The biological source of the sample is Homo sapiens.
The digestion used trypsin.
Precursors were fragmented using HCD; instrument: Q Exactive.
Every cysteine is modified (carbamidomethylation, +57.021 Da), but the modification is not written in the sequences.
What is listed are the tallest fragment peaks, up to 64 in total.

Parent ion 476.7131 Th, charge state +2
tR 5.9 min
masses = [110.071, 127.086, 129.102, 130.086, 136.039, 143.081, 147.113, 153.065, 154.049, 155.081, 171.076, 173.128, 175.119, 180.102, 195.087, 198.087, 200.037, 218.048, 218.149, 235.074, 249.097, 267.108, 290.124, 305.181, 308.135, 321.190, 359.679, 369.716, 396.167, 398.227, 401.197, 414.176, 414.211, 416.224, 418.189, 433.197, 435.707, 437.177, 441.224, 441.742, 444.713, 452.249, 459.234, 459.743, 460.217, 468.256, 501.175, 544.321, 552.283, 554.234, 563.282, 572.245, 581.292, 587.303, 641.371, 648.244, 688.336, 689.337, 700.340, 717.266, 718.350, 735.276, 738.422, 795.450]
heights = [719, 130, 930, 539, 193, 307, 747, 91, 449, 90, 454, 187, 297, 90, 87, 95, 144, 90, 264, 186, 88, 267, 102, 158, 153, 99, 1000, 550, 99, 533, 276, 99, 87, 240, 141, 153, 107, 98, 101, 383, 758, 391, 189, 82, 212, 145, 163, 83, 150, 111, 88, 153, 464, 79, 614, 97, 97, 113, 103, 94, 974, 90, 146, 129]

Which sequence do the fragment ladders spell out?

With m/z 476.7131 and charge 2+, the precursor has a neutral mass of 951.412 Da.

y series, C-terminal residue first, counted from water plus a proton (19.018):
y1 147.113: +128.095 = K
y2 218.149: +71.036 = A
y3 305.181: +87.032 = S
y4 452.249: +147.068 = F
y5 581.292: +129.043 = E
y6 718.350: +137.058 = H
Beyond the last y ion, up to the whole peptide (MH+): 234.07 = a mass that would fit M(+15.99) + S

b ions: N-terminus first, starting mass one proton (1.007):
b2 235.074: +234.067 = a mass that would fit M(+15.99) + S
b4 501.175: +266.101 = a mass that would fit E + H
b5 648.244: +147.069 = F
b6 735.276: +87.032 = S
How far from the last b ion to MH+ minus water? 199.13 = a mass that would fit A + K

The steps fix <gap 234.067>HEFSAK, where a mass stands for residues that they leave open.

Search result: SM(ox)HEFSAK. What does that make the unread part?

SM(ox) accounts for the 234.067 gap (calc. 234.067).
Peptide mass: 951.412 Da (calculated).

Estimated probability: 0.99
Identified fragments:
110.071: immonium H
129.102: y1-18
130.086: y1-17
147.113: y1
171.076: b2-64
218.149: y2
235.074: b2
305.181: y3
308.135: b3-64
359.679: y6^2
396.167: internal HEF-18
401.197: y7-64^2
414.176: internal HEF
433.197: y7^2
437.177: b4-64
444.713: precursor-64^2
452.249: y4
501.175: b4
563.282: y5-18
581.292: y5
648.244: b5
700.340: y6-18
717.266: b6-18
718.350: y6
735.276: b6